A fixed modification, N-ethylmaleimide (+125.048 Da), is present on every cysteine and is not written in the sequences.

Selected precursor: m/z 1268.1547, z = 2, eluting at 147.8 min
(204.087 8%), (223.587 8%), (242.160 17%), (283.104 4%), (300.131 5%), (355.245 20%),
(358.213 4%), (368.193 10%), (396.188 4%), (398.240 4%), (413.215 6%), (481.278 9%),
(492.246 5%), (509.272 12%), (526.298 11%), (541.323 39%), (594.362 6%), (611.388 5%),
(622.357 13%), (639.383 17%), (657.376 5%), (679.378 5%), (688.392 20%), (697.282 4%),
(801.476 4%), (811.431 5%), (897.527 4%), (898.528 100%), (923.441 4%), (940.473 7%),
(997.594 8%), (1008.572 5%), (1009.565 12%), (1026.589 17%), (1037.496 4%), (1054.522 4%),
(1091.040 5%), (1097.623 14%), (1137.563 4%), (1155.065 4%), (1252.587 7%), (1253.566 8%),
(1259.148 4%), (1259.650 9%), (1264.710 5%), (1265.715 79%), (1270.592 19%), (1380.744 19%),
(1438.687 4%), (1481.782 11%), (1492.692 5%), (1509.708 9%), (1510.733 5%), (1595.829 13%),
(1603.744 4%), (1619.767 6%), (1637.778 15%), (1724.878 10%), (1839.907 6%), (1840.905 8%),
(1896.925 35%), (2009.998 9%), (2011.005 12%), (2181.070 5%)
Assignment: ILQGNLGDENTDPAAQPLFWISK(+8)
Conf.: 99%
Mods: a heavy SILAC label on K23; Explained intensity: 90%; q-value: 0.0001; From protein: Serine/threonine-protein kinase polo (polo, P52304); Neutral mass: 2534.295 Da; Stretches of unproven order: G4-N5, P13-A14, S22-K23
Labelled peaks:
(204.087 8%) ?, (223.587 8%) ?, (242.160 17%) y2, (283.104 4%) ?, (300.131 5%) QGN internal, (355.245 20%) y3,
(358.213 4%) PLF internal, (368.193 10%) PAAQ internal, (396.188 4%) ?, (398.240 4%) ?, (413.215 6%) LQGN internal, (481.278 9%) ?,
(492.246 5%) ?, (509.272 12%) b5-NH3, (526.298 11%) b5, (541.323 39%) y4, (594.362 6%) ?, (611.388 5%) a6,
(622.357 13%) b6-NH3, (639.383 17%) b6, (657.376 5%) PLFWI internal, (679.378 5%) b7-NH3, (688.392 20%) y5, (697.282 4%) ?,
(801.476 4%) y6, (811.431 5%) b8, (897.527 4%) ?, (898.528 100%) y7, (923.441 4%) b9-NH3, (940.473 7%) b9,
(997.594 8%) ?, (1008.572 5%) y8-H2O, (1009.565 12%) y8-NH3, (1026.589 17%) y8, (1037.496 4%) b10-NH3, (1054.522 4%) b10,
(1091.040 5%) y20^2, (1097.623 14%) y9, (1137.563 4%) b11-H2O, (1155.065 4%) y21^2, (1252.587 7%) b12-H2O, (1253.566 8%) b12-NH3,
(1259.148 4%) parent-H2O^2, (1259.650 9%) parent-NH3^2, (1264.710 5%) ?, (1265.715 79%) y11, (1270.592 19%) b12, (1380.744 19%) y12,
(1438.687 4%) b14, (1481.782 11%) y13, (1492.692 5%) b15-NH3, (1509.708 9%) b15, (1510.733 5%) ?, (1595.829 13%) y14,
(1603.744 4%) ?, (1619.767 6%) b16-H2O, (1637.778 15%) b16, (1724.878 10%) y15, (1839.907 6%) y16, (1840.905 8%) y16 13C,
(1896.925 35%) y17, (2009.998 9%) y18, (2011.005 12%) y18 13C, (2181.070 5%) b20

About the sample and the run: Species: Drosophila melanogaster. Sample details: strain: S2R+; material: cells; silac mix: Hakai knockdown (heavy) vs lacZ control knockdown (light), forward. The enzyme used for digestion was trypsin. Instrument: Q Exactive Plus, HCD.